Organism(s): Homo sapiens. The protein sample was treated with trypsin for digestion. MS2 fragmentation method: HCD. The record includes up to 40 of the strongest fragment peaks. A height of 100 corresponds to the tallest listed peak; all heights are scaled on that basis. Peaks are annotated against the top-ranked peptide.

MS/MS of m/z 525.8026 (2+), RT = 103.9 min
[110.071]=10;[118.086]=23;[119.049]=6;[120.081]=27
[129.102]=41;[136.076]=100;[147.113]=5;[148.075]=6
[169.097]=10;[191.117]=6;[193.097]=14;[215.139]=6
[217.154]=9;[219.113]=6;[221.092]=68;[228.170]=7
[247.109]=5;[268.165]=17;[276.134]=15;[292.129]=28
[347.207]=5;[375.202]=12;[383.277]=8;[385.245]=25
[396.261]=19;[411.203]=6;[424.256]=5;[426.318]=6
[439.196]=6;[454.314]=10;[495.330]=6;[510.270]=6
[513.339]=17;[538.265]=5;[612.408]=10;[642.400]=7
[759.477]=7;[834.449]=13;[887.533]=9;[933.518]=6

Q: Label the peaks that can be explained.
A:
ion	m/z
y1+	118.086
y2+	217.154
y4+	385.245
y5+	513.339
y6+	612.408
y7+	759.477
y9+	887.533
b2+	221.092
b3+	292.129
b4+	439.196
b5+	538.265
b8+	834.449
b9+	933.518
a2+	193.097
a4+	411.203
a5+	510.270
PA internal	169.097
AF-CO internal	191.117
AF internal	219.113
VK internal	228.170
PAV internal	268.165
GAF internal	276.134
GAFV internal	375.202
VKPA internal	396.261
imm F	120.081
imm Y	136.076

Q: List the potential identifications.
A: YGAFVKPAVV
Assignment confidence: 0.99

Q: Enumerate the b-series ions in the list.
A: b2, b3, b4, b5, b8 and b9.